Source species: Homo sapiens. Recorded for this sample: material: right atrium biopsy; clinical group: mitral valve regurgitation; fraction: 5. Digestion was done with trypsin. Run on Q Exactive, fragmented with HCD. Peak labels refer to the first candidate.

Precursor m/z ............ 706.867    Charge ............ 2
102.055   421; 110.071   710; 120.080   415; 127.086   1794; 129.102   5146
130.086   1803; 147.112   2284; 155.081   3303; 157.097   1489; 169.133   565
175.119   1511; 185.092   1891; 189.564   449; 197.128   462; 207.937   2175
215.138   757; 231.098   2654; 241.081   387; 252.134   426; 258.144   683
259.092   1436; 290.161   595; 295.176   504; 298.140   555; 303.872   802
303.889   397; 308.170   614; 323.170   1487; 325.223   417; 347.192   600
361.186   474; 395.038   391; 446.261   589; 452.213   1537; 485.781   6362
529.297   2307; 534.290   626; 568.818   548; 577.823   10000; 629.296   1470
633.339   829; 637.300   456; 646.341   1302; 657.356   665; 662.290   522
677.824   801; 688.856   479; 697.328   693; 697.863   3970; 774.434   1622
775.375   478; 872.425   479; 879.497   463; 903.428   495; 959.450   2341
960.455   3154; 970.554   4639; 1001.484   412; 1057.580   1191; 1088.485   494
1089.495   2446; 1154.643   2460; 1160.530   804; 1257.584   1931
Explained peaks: {"y1 +K": 147.11, "y3 +AE": 347.19, "y4 +V": 446.26, "y6 +AE": 646.34, "y7 +K": 774.43, "y9 +PV": 970.55, "y9^2": 485.78, "y10 +S": 1057.58, "y10^2": 529.30, "y11 +P": 1154.64, "y11^2": 577.82, "b2 +EE": 259.09, "y1-H2O": 129.10, "y1-NH3": 130.09, "y2-H2O": 258.14, "y11-H2O^2": 568.82, "y12-H2O^2": 633.34, "b2-H2O": 241.08, "a1": 102.06, "a2": 231.10, "precursor-H2O^2": 697.86, "PS-CO internal": 157.10, "PV-CO internal": 169.13, "PS internal": 185.09, "PV internal": 197.13, "PVK internal": 325.22}
Hits: {"EEPSPVKAEVAEK": "99%"}
Modifications: none
Elemental formula: C61H101N15O23
Calculated mass: 1411.7195 Da
Bond coverage: 8 of 12
Source protein: Microtubule-associated protein 1B (MAP1B, P46821)
Residues: 611-623
Organism: Homo sapiens
Measured neutral mass: 1411.719 Da